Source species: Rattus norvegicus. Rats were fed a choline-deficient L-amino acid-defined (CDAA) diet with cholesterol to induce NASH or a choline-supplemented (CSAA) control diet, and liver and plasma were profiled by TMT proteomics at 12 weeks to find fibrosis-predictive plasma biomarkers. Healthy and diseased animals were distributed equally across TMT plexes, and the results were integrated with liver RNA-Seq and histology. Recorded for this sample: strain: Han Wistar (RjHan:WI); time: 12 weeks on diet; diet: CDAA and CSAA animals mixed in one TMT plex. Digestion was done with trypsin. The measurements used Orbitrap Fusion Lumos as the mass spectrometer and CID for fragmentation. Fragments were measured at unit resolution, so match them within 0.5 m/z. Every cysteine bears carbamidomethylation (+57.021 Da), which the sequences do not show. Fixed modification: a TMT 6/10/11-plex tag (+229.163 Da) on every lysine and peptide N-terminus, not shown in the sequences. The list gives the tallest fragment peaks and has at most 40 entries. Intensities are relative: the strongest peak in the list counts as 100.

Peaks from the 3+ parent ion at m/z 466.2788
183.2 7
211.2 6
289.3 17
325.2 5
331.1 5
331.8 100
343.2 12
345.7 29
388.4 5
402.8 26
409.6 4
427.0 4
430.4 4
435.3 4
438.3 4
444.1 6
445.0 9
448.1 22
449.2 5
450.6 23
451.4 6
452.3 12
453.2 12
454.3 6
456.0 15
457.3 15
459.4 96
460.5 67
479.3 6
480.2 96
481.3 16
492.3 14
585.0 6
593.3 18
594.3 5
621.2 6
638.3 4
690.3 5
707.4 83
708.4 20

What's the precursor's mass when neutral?
A neutral mass of 1395.815 Da follows from (m/z − 1.00728) × 3.

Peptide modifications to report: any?
The answer is no.

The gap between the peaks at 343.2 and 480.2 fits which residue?
The spacing comes out at 137.0. That corresponds to histidine (H), residue mass 137.1.

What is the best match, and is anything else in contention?
1) IHPLNTGLFR: 99%

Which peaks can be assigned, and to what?
b3^2+ at 289.3 | b1 at 343.2 | b4^2+ or y6-NH3^2+ at 345.7 | b5^2+ at 402.8 | y3 at 435.3 | a2 at 452.3 | b6^2+ at 453.2 | y8^2+ at 459.4 | b2 at 480.2 | b2 13C at 481.3 | y4 at 492.3 | y5 at 593.3 | y5 13C at 594.3 | y6 at 707.4 | y6 13C at 708.4